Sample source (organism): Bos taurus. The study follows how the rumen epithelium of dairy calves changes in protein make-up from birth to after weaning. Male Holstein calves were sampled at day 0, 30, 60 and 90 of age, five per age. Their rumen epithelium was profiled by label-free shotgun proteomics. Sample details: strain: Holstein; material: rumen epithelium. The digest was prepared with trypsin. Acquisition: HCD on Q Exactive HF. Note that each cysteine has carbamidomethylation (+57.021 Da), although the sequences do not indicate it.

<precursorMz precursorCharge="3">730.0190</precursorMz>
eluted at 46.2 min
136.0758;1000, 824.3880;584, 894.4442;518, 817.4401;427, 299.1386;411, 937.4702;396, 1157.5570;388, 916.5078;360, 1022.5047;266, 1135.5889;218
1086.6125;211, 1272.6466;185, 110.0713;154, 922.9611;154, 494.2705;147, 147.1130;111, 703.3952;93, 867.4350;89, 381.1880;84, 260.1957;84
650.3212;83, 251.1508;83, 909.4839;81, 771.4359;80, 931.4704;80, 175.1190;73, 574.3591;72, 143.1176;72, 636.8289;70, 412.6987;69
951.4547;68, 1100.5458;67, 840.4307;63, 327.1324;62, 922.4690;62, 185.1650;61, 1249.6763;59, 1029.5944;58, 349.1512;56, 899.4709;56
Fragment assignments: 175.12 (y1), 650.32 (y5), 894.44 (y7), 1022.50 (y8), 1135.59 (y9), 1272.65 (y10), 636.83 (y10^2+), 867.44 (y14^2+), 931.47 (y15^2+), 327.13 (b2), 922.47 (y15-H2O^2+), 922.96 (y15-NH3^2+), 299.14 (a2), 251.15 (LH internal), 349.15 (NAY internal), 110.07 (imm H), 136.08 (imm Y)
Candidate: YYQNAYLHLQPFYNPTR
Confidence in the match: fairly high, 90%
Competing matches: none
Monoisotopic mass: 2187.0538 Da
Precursor mass error: -8.5 ppm
Explained intensity: 49%
Cleavages seen: 8 of 16
Neutral mass: 2187.035 Da
Probably mixed in: VGSHITGGDIYGIVNENSLIK/3 at m/z 729.38, with 147.11 (y1), 260.20 (y2), 381.19 (b4), 494.27 (b5), 574.36 (y5), 703.40 (y6), 817.44 (y7), 824.39 (b9), 916.51 (y8), 937.47 (b10), 1029.59 (y9), 1086.61 (y10), 1157.56 (b12), 1249.68 (y11)